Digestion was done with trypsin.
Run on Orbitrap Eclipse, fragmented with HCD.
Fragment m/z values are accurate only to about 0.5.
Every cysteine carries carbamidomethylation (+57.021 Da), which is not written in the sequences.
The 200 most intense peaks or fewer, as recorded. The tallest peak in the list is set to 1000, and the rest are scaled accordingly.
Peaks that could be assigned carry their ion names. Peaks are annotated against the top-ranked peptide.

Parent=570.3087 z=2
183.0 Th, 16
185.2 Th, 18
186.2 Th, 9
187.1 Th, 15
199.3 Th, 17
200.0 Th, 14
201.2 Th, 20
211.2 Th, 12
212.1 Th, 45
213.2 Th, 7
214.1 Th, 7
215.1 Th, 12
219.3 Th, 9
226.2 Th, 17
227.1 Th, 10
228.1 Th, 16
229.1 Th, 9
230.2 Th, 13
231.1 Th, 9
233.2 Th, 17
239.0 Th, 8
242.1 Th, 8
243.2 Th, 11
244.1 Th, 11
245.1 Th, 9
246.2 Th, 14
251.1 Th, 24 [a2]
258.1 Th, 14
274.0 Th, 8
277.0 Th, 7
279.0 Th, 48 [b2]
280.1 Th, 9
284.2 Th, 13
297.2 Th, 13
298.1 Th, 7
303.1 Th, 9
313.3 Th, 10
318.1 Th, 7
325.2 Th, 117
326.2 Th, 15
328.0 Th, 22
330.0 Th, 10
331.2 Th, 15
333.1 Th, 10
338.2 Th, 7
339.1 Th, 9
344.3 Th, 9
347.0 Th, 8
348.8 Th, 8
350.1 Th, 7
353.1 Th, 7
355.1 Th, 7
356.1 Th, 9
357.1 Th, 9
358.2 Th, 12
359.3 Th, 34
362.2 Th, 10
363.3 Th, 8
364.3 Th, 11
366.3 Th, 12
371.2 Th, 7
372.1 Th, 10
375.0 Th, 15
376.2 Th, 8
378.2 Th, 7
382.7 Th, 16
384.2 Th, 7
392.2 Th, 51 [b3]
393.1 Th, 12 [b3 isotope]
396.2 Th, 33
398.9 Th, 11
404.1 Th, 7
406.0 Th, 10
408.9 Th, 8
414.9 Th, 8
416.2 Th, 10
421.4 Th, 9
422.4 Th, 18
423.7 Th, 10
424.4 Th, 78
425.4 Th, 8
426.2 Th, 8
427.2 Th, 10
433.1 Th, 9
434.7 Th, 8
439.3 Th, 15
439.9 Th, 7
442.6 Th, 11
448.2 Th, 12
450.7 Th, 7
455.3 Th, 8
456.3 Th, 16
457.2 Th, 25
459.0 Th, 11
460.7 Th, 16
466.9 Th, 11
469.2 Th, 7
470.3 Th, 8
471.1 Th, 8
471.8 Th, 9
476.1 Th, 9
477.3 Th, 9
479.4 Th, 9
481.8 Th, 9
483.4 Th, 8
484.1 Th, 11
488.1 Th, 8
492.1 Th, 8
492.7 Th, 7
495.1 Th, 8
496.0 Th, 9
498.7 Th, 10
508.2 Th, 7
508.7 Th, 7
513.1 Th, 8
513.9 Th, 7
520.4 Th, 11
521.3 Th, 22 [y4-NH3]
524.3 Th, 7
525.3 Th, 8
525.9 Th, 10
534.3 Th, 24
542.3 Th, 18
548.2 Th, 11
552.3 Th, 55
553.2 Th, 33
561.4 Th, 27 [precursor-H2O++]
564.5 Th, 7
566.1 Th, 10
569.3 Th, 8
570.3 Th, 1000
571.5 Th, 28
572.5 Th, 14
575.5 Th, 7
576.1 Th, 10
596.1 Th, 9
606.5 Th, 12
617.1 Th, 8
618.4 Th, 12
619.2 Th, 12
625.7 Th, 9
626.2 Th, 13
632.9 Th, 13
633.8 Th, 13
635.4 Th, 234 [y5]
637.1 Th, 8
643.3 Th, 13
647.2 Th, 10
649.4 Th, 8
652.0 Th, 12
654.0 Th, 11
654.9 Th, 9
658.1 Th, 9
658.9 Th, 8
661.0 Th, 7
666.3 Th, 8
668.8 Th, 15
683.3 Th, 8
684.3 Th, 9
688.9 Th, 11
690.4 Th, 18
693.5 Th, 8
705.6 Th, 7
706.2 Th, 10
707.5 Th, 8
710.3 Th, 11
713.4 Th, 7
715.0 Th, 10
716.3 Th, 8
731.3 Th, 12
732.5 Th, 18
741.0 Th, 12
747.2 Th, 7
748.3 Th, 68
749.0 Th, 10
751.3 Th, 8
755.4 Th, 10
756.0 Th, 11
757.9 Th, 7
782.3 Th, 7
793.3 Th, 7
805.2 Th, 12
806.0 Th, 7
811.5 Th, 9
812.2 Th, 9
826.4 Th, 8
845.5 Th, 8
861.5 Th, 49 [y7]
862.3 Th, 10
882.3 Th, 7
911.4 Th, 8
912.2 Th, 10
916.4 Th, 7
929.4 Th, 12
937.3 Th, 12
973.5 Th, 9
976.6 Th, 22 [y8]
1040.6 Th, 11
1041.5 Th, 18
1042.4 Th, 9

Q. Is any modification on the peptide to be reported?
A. No, none.

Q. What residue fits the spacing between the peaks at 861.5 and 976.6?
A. The residue mass of aspartate (D) is 115.0, which matches the gap of 115.1.

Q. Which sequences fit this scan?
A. YDILPYSIR (0.98)

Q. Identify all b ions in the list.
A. b2 and b3.

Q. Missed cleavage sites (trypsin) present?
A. Missed cleavages: none.

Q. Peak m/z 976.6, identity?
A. m/z 976.6 = y8; the last 8 residues (DILPYSIR), charge 1+.